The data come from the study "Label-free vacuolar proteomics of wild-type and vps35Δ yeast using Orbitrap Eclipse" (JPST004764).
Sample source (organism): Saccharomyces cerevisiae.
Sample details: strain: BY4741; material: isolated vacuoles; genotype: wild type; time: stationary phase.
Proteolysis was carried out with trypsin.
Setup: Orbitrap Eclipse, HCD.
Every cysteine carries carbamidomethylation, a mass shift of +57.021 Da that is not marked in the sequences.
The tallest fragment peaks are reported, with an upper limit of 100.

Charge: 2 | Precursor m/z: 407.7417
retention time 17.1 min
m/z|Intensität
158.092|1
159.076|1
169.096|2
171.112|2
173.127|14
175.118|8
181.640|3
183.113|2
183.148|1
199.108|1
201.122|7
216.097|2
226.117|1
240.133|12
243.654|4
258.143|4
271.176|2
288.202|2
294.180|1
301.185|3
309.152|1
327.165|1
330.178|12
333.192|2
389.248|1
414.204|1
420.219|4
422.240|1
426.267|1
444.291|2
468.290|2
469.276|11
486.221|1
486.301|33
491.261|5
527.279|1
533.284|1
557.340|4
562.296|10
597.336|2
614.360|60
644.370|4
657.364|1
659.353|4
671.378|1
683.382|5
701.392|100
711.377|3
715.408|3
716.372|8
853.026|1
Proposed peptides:
1. ISGAPTLR | 0.99
Modified residues: none
Error: -2.5 ppm
Backbone bonds with an ion: 7 of 7
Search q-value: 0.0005
Protein: Vacuolar transporter chaperone 3 complex subunit 3 (VTC3, Q02725)
Residues: 316-323
Taxon: Saccharomyces cerevisiae
Neutral mass: 813.469 Da
Residues the ladder does not order: none
Fragment matches: y1 175.118 | y2 288.202 | y3 389.248 | y4 486.301 | y4^2+ 243.654 | y5 557.340 | y6 614.360 | y7 701.392 | b2 201.122 | b3 258.143 | b6 527.279 | y1-17 158.092 | y2-17 271.176 | y4-18 468.290 | y4-17 469.276 | y6-17 597.336 | y7-18 683.382 | b2-18 183.113 | b3-18 240.133 | a2 173.127 | internal AP 169.096 | internal PT-28 171.112 | internal PT 199.108 | internal SGA 216.097 | internal GAP 226.117 | internal GAPT 327.165